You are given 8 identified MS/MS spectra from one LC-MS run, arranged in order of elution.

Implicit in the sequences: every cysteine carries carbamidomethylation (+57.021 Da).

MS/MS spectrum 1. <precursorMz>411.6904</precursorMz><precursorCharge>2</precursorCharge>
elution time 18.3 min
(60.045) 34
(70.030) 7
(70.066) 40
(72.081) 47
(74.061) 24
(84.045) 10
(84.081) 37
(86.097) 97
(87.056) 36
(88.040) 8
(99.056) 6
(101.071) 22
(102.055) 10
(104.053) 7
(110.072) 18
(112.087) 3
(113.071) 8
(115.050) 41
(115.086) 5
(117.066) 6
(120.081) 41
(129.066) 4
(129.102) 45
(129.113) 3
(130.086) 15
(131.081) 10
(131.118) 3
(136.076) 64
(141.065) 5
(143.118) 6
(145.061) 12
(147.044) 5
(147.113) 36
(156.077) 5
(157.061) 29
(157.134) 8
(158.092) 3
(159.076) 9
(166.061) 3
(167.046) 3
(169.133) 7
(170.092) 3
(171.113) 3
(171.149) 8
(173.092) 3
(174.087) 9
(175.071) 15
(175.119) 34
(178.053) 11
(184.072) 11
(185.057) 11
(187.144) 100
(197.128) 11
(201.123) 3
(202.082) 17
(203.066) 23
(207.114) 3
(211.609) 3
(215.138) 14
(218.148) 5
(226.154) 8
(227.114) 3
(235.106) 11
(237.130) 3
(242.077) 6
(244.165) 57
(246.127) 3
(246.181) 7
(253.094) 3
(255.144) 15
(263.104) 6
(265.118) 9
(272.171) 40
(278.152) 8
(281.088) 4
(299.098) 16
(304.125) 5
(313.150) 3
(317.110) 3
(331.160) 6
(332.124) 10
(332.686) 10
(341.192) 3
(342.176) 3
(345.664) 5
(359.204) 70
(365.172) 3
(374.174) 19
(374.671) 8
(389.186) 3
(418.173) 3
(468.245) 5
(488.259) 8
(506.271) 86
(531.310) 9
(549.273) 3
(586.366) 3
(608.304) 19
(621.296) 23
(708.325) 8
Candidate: GGSDFSPR (0.99)
Matched peaks:
* 60.045 = immonium S
* 70.066 = immonium P
* 87.056 = a2
* 88.040 = immonium D
* 112.087 = immonium R-NH3
* 115.050 = b2
* 120.081 = immonium F
* 129.113 = immonium R
* 158.092 = y1-NH3
* 174.087 = a3
* 175.119 = y1
* 184.072 = b3-H2O
* 202.082 = b3
* 255.144 = y2-NH3
* 272.171 = y2
* 299.098 = b4-H2O
* 317.110 = b4
* 341.192 = y3-H2O
* 342.176 = y3-NH3
* 345.664 = y6-H2O^2
* 359.204 = y3
* 374.174 = y7-H2O^2
* 488.259 = y4-H2O
* 506.271 = y4
* 621.296 = y5
* 708.325 = y6

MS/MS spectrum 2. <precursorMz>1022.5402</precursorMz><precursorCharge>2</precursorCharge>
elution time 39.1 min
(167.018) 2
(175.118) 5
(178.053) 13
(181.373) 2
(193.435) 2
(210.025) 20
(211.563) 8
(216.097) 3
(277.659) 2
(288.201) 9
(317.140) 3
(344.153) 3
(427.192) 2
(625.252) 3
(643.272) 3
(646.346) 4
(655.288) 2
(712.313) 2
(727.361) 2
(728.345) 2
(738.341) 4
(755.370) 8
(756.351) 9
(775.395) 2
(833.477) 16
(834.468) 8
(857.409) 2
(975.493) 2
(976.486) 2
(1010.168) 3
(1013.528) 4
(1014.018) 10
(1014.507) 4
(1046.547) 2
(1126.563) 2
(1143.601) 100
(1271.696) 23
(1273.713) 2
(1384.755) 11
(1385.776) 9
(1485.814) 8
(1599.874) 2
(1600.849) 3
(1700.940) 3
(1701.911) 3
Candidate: GNTATNTLKPATVETGAEIR (0.99)
Matched peaks:
* 175.118 = y1
* 216.097 = int NT
* 288.201 = y2
* 344.153 = b4
* 427.192 = b5-H2O
* 643.272 = b7-NH3
* 646.346 = y6
* 755.370 = b8-H2O
* 756.351 = b8-NH3
* 775.395 = y7
* 975.493 = y9
* 1013.528 = precursor-H2O^2
* 1014.018 = precursor-NH3^2
* 1046.547 = y10
* 1126.563 = y11-NH3
* 1143.601 = y11
* 1271.696 = y12
* 1384.755 = y13
* 1485.814 = y14
* 1599.874 = y15
* 1700.940 = y16

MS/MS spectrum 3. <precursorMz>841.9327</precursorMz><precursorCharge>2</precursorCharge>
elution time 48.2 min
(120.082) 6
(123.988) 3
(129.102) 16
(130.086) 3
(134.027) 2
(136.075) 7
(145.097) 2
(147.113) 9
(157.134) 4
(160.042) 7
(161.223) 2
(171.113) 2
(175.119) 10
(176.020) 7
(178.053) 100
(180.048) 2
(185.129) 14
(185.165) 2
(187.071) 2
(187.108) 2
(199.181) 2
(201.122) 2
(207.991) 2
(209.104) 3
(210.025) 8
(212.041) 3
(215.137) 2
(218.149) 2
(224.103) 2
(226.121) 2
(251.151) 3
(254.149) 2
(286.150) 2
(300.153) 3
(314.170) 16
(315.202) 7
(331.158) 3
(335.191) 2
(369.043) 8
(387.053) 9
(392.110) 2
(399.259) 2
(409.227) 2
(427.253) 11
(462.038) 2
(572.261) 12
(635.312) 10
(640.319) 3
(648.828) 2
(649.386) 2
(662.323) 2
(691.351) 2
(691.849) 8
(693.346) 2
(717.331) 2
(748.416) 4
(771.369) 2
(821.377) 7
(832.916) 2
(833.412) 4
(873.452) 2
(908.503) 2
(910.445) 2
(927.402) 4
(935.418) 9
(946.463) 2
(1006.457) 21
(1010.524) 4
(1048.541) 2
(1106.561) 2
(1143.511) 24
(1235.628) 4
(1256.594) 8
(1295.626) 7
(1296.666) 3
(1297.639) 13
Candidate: ALEILHANGEPEAYR (0.99)
Matched peaks:
* 136.075 = immonium Y
* 157.134 = a2
* 175.119 = y1
* 185.129 = b2
* 314.170 = b3
* 399.259 = a4
* 427.253 = b4
* 572.261 = y10^2
* 635.312 = y5
* 821.377 = y7
* 832.916 = precursor-H2O^2
* 833.412 = precursor-NH3^2
* 935.418 = y8
* 1006.457 = y9
* 1048.541 = b10
* 1143.511 = y10
* 1256.594 = y11

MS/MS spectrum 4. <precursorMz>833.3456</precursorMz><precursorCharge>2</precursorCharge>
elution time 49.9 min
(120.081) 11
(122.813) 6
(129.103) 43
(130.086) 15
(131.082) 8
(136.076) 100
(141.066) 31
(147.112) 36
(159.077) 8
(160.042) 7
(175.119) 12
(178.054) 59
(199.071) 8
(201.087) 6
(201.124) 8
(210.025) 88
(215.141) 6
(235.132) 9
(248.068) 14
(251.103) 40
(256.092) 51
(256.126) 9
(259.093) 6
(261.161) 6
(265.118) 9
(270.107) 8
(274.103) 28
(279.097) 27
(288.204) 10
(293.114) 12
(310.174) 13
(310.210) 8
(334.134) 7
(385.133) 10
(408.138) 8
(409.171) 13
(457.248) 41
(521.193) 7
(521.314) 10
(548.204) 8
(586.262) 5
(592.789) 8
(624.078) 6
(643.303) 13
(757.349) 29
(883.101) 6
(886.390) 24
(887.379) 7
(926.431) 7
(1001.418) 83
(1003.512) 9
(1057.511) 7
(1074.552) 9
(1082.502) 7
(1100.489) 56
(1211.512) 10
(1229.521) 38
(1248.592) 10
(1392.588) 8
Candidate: GTDYEVDENGEFYK (0.90)
Matched peaks:
* 120.081 = immonium F
* 129.103 = y1-H2O
* 130.086 = y1-NH3
* 131.082 = a2
* 136.076 = immonium Y
* 141.066 = b2-H2O
* 147.112 = y1
* 159.077 = b2
* 251.103 = int DY-CO
* 256.092 = b3-H2O
* 265.118 = int YE-CO
* 274.103 = b3
* 279.097 = int DY
* 293.114 = int YE
* 310.174 = y2
* 408.138 = int DYE
* 457.248 = y3
* 548.204 = b5-H2O
* 643.303 = y5
* 757.349 = y6
* 886.390 = y7
* 1001.418 = y8
* 1100.489 = y9
* 1211.512 = y10-H2O
* 1229.521 = y10
* 1392.588 = y11

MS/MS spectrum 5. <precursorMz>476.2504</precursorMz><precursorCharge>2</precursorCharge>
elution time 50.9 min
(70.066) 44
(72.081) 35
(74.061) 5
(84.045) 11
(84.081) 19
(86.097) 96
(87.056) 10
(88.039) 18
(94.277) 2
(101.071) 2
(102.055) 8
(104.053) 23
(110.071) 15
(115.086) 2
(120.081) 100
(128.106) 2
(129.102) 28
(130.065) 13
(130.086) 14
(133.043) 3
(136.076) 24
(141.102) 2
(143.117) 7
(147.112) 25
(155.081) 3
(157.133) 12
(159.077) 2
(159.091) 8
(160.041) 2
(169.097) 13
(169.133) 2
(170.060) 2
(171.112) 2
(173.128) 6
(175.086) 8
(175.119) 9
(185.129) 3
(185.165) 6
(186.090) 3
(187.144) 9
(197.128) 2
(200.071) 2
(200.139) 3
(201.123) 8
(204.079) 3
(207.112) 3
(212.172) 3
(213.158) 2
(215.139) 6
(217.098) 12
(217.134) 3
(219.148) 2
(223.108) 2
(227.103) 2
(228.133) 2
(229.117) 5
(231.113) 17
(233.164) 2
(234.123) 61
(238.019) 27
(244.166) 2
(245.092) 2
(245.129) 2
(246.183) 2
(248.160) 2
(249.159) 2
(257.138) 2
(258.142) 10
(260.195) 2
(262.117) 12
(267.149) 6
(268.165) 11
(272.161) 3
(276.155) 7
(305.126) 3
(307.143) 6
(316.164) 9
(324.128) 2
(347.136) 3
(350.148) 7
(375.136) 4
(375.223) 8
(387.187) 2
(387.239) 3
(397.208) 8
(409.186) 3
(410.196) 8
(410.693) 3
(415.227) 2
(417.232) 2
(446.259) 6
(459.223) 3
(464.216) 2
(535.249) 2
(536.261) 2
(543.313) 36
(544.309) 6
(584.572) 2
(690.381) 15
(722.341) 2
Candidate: NFFPAVEK (0.99)
Matched peaks:
* 70.066 = immonium P
* 72.081 = immonium V
* 84.045 = immonium E-H2O
* 84.081 = immonium K-NH3
* 87.056 = a1
* 102.055 = immonium E
* 120.081 = immonium F
* 129.102 = y1-H2O
* 130.086 = y1-NH3
* 141.102 = int PA-CO
* 143.117 = int AV-CO
* 147.112 = y1
* 169.097 = int PA
* 171.112 = int AV
* 201.123 = int VE-CO
* 217.134 = int FP-CO
* 229.117 = int VE
* 234.123 = a2
* 245.092 = b2-NH3
* 245.129 = int FP
* 258.142 = y2-H2O
* 262.117 = b2
* 268.165 = int PAV
* 272.161 = y5^2
* 276.155 = y2
* 316.164 = int FPA
* 375.223 = y3
* 397.208 = int PAVE
* 409.186 = b3
* 446.259 = y4
* 543.313 = y5
* 690.381 = y6

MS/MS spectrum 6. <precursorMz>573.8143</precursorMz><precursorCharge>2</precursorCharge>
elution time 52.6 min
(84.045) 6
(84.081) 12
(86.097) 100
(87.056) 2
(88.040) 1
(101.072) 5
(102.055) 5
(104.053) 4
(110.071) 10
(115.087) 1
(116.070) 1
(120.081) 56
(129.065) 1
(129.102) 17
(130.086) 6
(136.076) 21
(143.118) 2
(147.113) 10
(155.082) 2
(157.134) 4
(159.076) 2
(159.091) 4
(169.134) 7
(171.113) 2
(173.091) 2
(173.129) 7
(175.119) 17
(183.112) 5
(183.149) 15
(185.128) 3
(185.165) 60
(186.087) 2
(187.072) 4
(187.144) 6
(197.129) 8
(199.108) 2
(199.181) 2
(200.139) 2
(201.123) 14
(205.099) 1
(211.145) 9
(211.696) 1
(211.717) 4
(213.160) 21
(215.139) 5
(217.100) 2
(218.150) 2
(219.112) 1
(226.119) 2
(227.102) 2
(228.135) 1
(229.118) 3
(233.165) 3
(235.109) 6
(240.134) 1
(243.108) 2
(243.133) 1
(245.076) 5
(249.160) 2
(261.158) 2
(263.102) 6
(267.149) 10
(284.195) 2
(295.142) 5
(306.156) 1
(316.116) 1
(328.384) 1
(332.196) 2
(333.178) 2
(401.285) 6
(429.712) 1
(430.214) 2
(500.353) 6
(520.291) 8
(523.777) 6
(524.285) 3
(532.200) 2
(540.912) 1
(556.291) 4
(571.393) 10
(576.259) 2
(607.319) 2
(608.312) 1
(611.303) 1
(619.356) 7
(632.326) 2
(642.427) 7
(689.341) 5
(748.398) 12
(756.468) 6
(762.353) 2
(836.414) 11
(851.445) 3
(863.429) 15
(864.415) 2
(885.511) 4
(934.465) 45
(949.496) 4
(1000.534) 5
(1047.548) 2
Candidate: VIADEVTIMR (0.99)
Matched peaks:
* 84.045 = immonium E-H2O
* 86.097 = immonium L/I
* 88.040 = immonium D
* 102.055 = immonium E
* 104.053 = immonium M
* 157.134 = int IA-CO
* 159.076 = int AD-CO
* 173.129 = int VT-CO
* 175.119 = y1
* 183.112 = int VT-H2O
* 185.128 = int IA
* 185.165 = a2
* 187.072 = int AD
* 187.144 = int TI-CO
* 197.129 = int TI-H2O
* 201.123 = int VT
* 213.160 = b2
* 215.139 = int TI
* 229.118 = int EV
* 245.076 = int DE
* 284.195 = b3
* 306.156 = y2
* 520.291 = y4
* 524.285 = y9^2
* 619.356 = y5
* 748.398 = y6
* 863.429 = y7
* 934.465 = y8
* 1047.548 = y9

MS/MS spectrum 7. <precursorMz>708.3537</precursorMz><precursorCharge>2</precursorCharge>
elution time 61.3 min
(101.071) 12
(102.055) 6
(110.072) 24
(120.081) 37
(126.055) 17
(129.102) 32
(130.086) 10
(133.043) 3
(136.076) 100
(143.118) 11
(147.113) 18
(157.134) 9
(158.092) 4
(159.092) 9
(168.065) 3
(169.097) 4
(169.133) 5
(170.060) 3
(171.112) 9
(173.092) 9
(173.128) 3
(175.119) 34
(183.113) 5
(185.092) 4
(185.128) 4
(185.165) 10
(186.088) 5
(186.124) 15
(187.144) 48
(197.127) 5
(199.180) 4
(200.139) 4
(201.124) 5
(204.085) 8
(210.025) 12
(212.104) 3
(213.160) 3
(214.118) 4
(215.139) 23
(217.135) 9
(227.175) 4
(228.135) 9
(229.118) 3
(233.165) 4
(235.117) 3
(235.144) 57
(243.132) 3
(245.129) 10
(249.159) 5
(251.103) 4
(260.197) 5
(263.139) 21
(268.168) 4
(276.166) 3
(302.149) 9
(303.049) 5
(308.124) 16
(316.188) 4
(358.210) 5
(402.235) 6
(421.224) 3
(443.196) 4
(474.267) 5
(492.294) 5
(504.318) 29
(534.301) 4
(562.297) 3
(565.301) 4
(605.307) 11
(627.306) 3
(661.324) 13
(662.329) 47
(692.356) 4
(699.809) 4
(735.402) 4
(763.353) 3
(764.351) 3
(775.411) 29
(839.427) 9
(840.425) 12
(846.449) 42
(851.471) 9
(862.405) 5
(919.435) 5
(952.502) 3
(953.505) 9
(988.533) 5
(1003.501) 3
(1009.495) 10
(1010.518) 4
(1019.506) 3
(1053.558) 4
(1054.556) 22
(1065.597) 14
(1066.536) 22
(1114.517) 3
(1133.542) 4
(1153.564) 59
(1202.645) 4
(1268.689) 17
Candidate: VYSGYALGMGIER (0.99)
Matched peaks:
* 102.055 = immonium E
* 136.076 = immonium Y
* 158.092 = y1-NH3
* 175.119 = y1
* 235.144 = a2
* 245.129 = b2-H2O
* 263.139 = b2
* 308.124 = int YSG
* 474.267 = y4
* 605.307 = y5
* 662.329 = y6
* 775.411 = y7
* 846.449 = y8
* 1066.536 = y10
* 1153.564 = y11

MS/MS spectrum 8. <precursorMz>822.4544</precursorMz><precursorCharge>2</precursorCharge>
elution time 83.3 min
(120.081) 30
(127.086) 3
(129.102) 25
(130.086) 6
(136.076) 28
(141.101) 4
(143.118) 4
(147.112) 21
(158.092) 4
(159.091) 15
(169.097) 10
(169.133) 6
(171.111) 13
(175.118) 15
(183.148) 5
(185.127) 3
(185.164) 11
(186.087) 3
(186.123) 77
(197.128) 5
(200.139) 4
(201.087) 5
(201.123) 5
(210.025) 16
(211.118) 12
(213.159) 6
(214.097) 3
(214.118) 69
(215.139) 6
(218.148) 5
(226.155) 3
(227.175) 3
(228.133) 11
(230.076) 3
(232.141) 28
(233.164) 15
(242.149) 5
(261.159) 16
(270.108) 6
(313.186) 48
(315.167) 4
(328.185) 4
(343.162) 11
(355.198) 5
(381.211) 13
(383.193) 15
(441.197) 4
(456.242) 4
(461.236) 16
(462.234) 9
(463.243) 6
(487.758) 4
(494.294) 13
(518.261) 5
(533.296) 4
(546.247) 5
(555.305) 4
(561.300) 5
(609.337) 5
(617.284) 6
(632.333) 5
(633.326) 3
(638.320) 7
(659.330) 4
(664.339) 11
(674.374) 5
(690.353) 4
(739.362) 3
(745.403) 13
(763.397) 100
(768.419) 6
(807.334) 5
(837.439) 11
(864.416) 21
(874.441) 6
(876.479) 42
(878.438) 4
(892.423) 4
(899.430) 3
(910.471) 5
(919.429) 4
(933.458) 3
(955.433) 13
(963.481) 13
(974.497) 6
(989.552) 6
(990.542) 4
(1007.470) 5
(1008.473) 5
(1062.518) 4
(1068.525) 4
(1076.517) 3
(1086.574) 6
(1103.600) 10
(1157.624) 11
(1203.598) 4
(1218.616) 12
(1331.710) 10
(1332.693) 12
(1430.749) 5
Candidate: NVVLDNILPGDIYAK (0.99)
Matched peaks:
* 129.102 = y1-H2O
* 130.086 = y1-NH3
* 136.076 = immonium Y
* 147.112 = y1
* 185.164 = int VL-CO
* 186.123 = a2
* 200.139 = y2-H2O
* 201.123 = y2-NH3
* 213.159 = int VL
* 214.118 = b2
* 218.148 = y2
* 227.175 = int IL
* 228.133 = int NI
* 230.076 = int DN
* 270.108 = int PGD
* 313.186 = b3
* 328.185 = int VLD
* 381.211 = y3
* 383.193 = int LPGD
* 456.242 = int LDNI
* 494.294 = y4
* 617.284 = int PGDIYA
* 638.320 = b6-NH3
* 763.397 = y7
* 768.419 = b7
* 876.479 = y8
* 989.552 = y9
* 1086.574 = y10-NH3
* 1103.600 = y10
* 1218.616 = y11
* 1331.710 = y12

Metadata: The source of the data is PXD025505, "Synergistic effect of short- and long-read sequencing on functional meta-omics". The study compares short-read, long-read and hybrid metagenomic assemblies for gene and protein prediction. For one human fecal sample from a healthy volunteer, metatranscriptomic and metaproteomic data were used to check the metagenome-based protein predictions. The single metaproteomic run is searched against the predicted protein databases. Proteins co-extracted from frozen feces (Qiagen AllPrep, APP buffer precipitation); 1 µg run into one SDS gel band, in-gel reduction, alkylation and trypsin digestion; nanoLC-MS/MS with a 120 min gradient on a Q Exactive HF, data-dependent top-10. Recorded for this sample: organism: human gut metagenome; material: feces; clinical group: healthy; extract: protein fraction from sequential DNA/RNA/protein extraction, in-gel tryptic digest. Proteins were subjected to digestion with trypsin. Acquisition was done on Q Exactive HF.